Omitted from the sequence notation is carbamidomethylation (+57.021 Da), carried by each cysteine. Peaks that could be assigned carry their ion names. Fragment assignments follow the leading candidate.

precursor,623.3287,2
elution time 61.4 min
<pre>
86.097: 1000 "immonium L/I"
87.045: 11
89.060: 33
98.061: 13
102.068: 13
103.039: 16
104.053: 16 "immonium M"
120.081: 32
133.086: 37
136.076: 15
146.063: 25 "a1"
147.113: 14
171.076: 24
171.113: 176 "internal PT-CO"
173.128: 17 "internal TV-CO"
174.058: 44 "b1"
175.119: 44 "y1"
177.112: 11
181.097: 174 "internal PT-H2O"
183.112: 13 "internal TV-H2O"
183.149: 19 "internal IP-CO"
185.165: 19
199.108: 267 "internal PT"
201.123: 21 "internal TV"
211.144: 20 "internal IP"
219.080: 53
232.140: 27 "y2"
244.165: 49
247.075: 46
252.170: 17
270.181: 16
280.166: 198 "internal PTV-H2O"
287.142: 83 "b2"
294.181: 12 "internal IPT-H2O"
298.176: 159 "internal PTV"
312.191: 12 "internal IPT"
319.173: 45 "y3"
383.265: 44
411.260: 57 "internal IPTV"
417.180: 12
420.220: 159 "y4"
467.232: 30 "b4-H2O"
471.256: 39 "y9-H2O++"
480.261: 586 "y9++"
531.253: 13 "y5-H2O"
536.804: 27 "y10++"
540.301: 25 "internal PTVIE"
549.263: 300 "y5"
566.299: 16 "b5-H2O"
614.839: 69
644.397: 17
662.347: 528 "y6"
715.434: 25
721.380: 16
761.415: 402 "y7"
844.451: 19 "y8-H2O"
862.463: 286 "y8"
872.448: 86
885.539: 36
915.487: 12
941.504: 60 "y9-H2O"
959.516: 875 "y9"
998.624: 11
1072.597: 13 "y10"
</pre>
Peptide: [Acetyl]-MIPTVIETSGR
Probability: 99%
Next best: -
Modifications: acetylation on the N-terminus | Monoisotopic mass: 1244.6435 Da | Precursor mass error: -0.5 ppm | Share of listed intensity explained: 89% | Bond coverage: 10 of 10 | Source protein: ATP-dependent Clp protease proteolytic subunit 1 (clpP1, P54416) | Location: 1-11 | Species: Synechocystis sp. | Order taken from the database: none

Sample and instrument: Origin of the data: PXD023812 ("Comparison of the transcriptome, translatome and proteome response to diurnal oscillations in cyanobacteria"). Species: Synechocystis sp. PCC 6803 substr. GT-I. Experimental condition: strain: PCC 6803 substrain GT-I; material: cells; medium: BG-11; setting: turbidostat photobioreactor, artificial day-night light regime, 7% CO2. Protease: trypsin. Instrument used: Q Exactive HF. Fragmentation used: HCD.